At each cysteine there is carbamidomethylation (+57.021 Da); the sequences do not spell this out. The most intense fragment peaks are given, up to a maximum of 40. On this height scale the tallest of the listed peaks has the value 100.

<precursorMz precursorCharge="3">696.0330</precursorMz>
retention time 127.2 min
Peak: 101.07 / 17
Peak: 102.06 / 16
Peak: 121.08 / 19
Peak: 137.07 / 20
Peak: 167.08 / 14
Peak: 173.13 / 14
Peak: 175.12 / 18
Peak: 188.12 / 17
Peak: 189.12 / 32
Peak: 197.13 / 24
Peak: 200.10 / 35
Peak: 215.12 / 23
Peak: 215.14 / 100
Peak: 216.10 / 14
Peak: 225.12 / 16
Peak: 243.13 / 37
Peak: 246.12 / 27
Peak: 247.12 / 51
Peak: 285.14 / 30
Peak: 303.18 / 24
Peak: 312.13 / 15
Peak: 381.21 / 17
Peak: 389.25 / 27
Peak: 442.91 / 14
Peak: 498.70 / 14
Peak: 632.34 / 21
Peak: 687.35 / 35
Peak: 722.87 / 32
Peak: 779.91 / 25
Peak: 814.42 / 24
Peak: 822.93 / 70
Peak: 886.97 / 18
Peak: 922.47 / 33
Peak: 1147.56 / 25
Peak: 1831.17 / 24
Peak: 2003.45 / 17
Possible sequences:
1) ELAQSLANLEEQKQDTLR (0.90)
Modifications: none
Calculated monoisotopic mass: 2085.0702 Da
Error: +3.3 ppm
Explained intensity: 54%
Bonds covered: 8 of 17
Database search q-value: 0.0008
Observed mass: 2085.077 Da
Order not shown by the fragments: E1-L2, S5-L6, N8-K13, Q14-D15, T16-L17
Fragment ions: immonium Q at 101.07, a1 at 102.06, y1 at 175.12, int(AQ) at 200.10, a2 at 215.14, int(QS) at 216.10, b2-H2O at 225.12, b2 at 243.13, y3 at 389.25, y5 at 632.34, y11²⁺ at 687.35, y12²⁺ at 722.87, y14-NH3²⁺ at 814.42, y14²⁺ at 822.93, y15²⁺ at 886.97, y16²⁺ at 922.47

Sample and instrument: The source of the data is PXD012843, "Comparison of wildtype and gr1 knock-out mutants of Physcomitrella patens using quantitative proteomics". Species sampled: Physcomitrium patens. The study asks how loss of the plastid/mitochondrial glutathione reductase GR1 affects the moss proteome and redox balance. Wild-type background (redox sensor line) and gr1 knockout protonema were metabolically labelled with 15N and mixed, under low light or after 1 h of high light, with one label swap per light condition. Sample conditions: material: protonema; treatment: low light; mixed genotypes: wild type background (plastid roGFP2 sensor line) and gr1 knockout. Protease: trypsin. Tandem mass spectra were obtained on Q Exactive by means of HCD fragmentation.